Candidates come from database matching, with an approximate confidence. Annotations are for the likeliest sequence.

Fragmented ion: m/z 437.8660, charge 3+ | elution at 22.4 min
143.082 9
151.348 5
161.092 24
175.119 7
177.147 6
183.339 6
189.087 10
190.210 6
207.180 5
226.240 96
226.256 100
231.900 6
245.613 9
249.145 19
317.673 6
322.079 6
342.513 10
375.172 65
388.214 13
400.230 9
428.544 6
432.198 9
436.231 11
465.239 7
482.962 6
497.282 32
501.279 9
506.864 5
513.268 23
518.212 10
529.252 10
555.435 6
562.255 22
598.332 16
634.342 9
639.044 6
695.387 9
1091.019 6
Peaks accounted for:
y1 +R 175.119
y4 +PGA 400.230
y5 +P 497.282
y5++ 249.145
y6 +H 634.342
y6++ 317.673
y11++ 562.255
y11+++ 375.172
b2 +ST 189.087
y9-H3PO4++ 436.231
y11-H3PO4++ 513.268
a2 161.092
internal PGS[Phospho] 322.079
First choice: STPGS[Phospho]PAHPPGAR (secure, 99%)
Modifications: phosphorylation on S5
Elemental formula: C52H83N18O20P
Precursor error: -0.5 ppm
Matched intensity: 39%
Bonds covered: 5 of 12
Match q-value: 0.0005
Measured neutral mass: 1310.576 Da
Residues whose order the peaks leave open: S1-T2, P3-A7, P10-A12

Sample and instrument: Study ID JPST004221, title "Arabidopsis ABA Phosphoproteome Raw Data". The sample was taken from Arabidopsis thaliana. Recorded for this sample: strain: Col-0; genotype: wild type; material: root; treatment: abscisic acid (ABA); dose: 50 µM; time: 0 min; extract: phosphopeptide enrichment (HAMMOC). The peptides come from proteins digested with trypsin. Acquired on Q Exactive with HCD.